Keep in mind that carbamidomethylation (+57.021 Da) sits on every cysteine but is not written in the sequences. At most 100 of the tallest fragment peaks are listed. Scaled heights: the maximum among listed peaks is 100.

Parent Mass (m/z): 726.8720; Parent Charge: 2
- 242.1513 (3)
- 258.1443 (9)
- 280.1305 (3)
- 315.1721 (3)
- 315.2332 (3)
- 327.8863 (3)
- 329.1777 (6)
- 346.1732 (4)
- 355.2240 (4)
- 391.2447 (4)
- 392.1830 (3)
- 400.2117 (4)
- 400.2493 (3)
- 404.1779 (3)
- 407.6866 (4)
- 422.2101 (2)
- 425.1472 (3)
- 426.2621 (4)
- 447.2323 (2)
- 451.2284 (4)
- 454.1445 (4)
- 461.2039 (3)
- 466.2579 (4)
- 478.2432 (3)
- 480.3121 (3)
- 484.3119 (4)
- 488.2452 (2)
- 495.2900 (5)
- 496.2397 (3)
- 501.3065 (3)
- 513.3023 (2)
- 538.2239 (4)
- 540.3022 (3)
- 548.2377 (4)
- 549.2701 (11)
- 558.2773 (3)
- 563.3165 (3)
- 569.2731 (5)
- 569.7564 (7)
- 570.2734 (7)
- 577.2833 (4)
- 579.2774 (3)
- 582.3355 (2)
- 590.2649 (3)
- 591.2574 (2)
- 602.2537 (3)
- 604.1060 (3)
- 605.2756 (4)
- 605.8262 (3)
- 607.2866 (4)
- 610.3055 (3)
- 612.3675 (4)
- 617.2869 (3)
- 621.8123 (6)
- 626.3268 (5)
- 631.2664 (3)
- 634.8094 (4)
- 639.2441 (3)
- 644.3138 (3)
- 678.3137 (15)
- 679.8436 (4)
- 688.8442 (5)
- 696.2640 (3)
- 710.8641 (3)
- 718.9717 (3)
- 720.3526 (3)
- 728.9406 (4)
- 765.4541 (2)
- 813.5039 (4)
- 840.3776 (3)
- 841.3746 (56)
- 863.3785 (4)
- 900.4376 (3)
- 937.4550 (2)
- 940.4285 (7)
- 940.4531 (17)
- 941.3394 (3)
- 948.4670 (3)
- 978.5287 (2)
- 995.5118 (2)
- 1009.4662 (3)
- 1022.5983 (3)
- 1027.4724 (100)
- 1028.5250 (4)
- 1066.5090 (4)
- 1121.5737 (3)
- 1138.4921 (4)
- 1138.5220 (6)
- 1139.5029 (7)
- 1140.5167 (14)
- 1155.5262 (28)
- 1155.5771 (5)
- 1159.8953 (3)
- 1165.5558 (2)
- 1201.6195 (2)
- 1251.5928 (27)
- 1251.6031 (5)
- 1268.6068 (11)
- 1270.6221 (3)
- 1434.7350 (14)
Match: AILQSVYECIEK
Confidence: 0.99
Modifications: only the fixed ones | Formula: C64H105N15O21S | Explained intensity: 51% | Backbone bonds with an ion: 7 of 11 | From protein: glycerol kinase (Gykl1, Q8C635) | Taxon: Mus musculus | Observed mass: 1451.729 Da
Matched peaks: 1027.4724 [y8]; 841.3746 [y6]; 1155.5262 [y9]; 1251.5928 [y10-NH3]; 940.4531 [y7]; 678.3137 [y5]; 549.2701 [y4]; 1268.6068 [y10]; 258.1443 [y2-H2O]; 569.7564 [y9-NH3 2+]; 1138.5220 [y9-NH3]; 495.2900 [b5-H2O]; 569.2731 [y9-H2O 2+]; 634.8094 [y10 2+]; 612.3675 [b6]; 392.1830 [int(VYE)]; 1009.4662 [y8-H2O]; 242.1513 [int(LQ)]; 513.3023 [b5]

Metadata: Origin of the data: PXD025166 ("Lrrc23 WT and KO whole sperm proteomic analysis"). Sample organism: Mus musculus. Experimental condition: material: sperm; genotype: wild type; extract: urea lysate, trypsin digest. Cleaved with trypsin. Tandem mass spectra were obtained on timsTOF Pro.